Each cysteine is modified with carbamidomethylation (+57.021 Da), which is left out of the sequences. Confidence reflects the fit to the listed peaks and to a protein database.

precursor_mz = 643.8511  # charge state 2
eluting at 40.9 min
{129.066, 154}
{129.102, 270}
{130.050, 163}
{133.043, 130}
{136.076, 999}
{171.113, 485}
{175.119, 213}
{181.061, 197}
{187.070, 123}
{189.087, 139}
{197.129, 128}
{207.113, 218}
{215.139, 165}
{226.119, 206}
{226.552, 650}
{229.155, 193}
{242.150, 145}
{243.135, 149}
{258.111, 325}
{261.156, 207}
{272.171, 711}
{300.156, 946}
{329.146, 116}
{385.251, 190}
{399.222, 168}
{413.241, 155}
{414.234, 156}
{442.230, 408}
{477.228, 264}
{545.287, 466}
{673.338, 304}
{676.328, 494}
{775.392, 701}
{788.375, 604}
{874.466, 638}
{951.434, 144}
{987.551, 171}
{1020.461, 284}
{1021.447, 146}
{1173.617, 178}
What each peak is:
  261.156 y2 +NK
  477.228 y4 +SE
  676.328 y6 +AQ
  775.392 y7 +V
  874.466 y8 +V
  987.551 y9 +I
  1173.617 y11 +GE
  171.113 b2 +IG
  300.156 b3 +E
  413.241 b4 +I
  129.102 y1-H2O
  399.222 internal GEIV
Suggested sequence: IGEIVVAQSENK
Chance of being right: 0.99
PTMs: none
Monoisotopic mass: 1285.6878 Da
Precursor mass error: -0.1 ppm
Explained intensity: 37%
Bonds covered: 8 of 11
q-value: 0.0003
Species: Fervidobacterium changbaicum

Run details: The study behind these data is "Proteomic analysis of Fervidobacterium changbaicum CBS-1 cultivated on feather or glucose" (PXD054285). This sample is of Fervidobacterium changbaicum origin. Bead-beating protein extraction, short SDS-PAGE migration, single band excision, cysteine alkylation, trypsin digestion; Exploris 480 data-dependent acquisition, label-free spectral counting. Recorded for this sample: strain: CBS-1; genome: CP026721. Protease used: trypsin. The peptides were measured on Orbitrap Exploris 480.